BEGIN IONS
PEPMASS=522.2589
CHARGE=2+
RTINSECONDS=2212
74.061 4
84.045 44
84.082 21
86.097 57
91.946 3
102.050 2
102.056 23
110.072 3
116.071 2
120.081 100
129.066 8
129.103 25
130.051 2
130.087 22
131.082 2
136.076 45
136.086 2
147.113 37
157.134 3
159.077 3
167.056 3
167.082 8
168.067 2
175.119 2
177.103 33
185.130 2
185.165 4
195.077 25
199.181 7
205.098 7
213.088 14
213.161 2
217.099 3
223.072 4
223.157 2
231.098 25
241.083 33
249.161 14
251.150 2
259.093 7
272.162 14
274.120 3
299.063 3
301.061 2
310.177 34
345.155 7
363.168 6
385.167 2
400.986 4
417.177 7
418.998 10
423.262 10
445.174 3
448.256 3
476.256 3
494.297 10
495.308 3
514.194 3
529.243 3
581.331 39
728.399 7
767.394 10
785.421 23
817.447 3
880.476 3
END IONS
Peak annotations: 147.113 -> y1 +K, 310.177 -> y2 +Y, 423.262 -> y3 +L, 494.297 -> y4 +A, 581.331 -> y5 +S, 728.399 -> y6 +F, 785.421 -> y7 +G, 259.093 -> b2 +EE, 129.103 -> y1-H2O, 130.087 -> y1-NH3, 241.083 -> b2-H2O, 445.174 -> b4-H2O, 102.056 -> a1, 231.098 -> a2, 131.082 -> int. SA-CO, 157.134 -> int. AL-CO, 159.077 -> int. SA, 177.103 -> int. GF-CO, 185.130 -> int. AL, 205.098 -> int. GF, 272.162 -> int. SAL, 363.168 -> int. GFSA, 84.045 -> imm E-H2O, 84.082 -> imm K-NH3, 86.097 -> imm L/I, 120.081 -> imm F, 136.076 -> imm Y
Matches:
1. EEGFSALYK - 99%
Elemental formula: C48H70N10O16 | Theoretical neutral mass: 1042.4971 Da | Matched intensity: 78% | Bonds covered: 7 of 8 | Organism: Dictyostelium discoideum

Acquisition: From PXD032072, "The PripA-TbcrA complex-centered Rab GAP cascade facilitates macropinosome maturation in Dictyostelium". Material from Dictyostelium discoideum was analysed. The proteins had been digested by trypsin. Run on Q Exactive, fragmented with HCD.